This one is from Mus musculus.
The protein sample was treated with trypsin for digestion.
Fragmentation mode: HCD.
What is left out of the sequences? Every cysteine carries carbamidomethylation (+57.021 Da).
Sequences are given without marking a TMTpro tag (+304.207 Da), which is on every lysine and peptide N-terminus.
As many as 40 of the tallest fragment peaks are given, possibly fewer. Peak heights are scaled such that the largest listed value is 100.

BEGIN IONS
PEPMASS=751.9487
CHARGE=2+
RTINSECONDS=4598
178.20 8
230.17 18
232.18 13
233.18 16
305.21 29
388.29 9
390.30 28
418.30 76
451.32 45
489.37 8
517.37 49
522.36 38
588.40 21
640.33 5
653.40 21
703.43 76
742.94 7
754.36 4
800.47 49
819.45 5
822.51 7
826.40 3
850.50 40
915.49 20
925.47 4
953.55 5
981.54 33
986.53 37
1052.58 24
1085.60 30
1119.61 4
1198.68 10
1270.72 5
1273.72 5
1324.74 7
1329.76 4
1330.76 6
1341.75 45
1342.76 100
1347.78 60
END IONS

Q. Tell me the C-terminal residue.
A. Lysine [K].

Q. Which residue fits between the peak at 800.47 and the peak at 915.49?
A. Difference 115.02, in line with aspartate (D) (residue mass 115.03).

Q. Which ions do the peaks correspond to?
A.
451.32,y1
522.36,y2
653.40,y3
800.47,y4
915.49,y5
986.53,y6
1085.60,y7
418.30,b1
517.37,b2
588.40,b3
703.43,b4
850.50,b5
981.54,b6
1052.58,b7
390.30,a1
489.37,a2
822.51,a5
953.55,a6
742.94,precursor-H2O^2
305.21,whole tag

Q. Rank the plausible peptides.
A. LVADFMAK
Match confidence: firm, 99%

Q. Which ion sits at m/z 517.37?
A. The ion at m/z 517.37 is b2, corresponding to the first 2 residues (LV), charge 1+.